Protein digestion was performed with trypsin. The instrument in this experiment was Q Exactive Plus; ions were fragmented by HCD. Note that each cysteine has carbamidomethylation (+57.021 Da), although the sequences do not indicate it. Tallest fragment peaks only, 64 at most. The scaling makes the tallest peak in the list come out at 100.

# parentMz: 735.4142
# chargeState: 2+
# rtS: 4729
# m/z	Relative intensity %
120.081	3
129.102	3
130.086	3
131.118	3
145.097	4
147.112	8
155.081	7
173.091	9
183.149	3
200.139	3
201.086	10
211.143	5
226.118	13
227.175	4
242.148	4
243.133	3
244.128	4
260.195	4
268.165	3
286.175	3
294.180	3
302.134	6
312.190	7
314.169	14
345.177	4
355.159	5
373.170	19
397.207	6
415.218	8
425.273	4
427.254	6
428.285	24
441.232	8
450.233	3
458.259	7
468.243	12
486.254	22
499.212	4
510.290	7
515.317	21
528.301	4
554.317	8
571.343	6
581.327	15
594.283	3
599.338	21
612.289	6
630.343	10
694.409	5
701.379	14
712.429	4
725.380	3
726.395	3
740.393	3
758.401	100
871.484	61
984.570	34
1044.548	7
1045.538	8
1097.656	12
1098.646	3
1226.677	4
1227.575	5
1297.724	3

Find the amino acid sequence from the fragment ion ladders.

Precursor: m/z 735.4142; charge: 2+; neutral mass: 1468.814 Da.

Stepping through the y ions from the C-terminus, beginning from water plus a proton (19.018):
y1 147.112: +128.094 = K
y2 260.195: +113.083 = L/I
y4 428.285: +168.090 = a gap that may be A + P (this step gives no order)
y5 515.317: +87.032 = S
y6 630.343: +115.026 = D
y7 701.379: +71.036 = A
y8 758.401: +57.022 = G
y9 871.484: +113.083 = L/I
y10 984.570: +113.086 = L/I
y11 1097.656: +113.086 = L/I
y13 1297.724: +200.068 = a gap that may be A + E (this step gives no order)
From the last y ion to the intact peptide (MH+): 172.10 = a gap that may be A + T (this step gives no order)

b ladder as read from the N-terminus, with a proton (1.007) as the base:
b2 173.091: +172.084 = a gap that may be A + T (this step gives no order)
b3 244.128: +71.037 = A
b4 373.170: +129.042 = E
b5 486.254: +113.084 = L/I
b6 599.338: +113.084 = L/I

Result: [gap 172.084]AELLLGADS[gap 168.090]LK, incomplete where a mass is shown. Any L could be I.

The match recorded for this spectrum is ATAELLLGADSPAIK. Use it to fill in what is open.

AT weighs 172.085, for the gap of 172.084.
PA weighs 168.090, for the gap of 168.090.
Peptide mass: 1468.814 Da (calculated).

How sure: very strong
Interpreted peaks: y1-H2O (129.102), y1-NH3 (130.086), a2 (145.097), y1 (147.112), b2-H2O (155.081), b2 (173.091), int AE (201.086), b3-H2O (226.118), int LL (227.175), int LGA (242.148), int EL (243.133), b3 (244.128), y2 (260.195), int TAE (302.134), int AEL (314.169), a4 (345.177), b4-H2O (355.159), b4 (373.170), int TAEL (415.218), int AELL (427.254), y4 (428.285), a5 (458.259), b5-H2O (468.243), b5 (486.254), y5 (515.317), a6 (571.343), b6-H2O (581.327), b6 (599.338), y6 (630.343), b7-H2O (694.409), y7 (701.379), y8-H2O (740.393), y8 (758.401), y9 (871.484), y10 (984.570), y11 (1097.656), y13 (1297.724)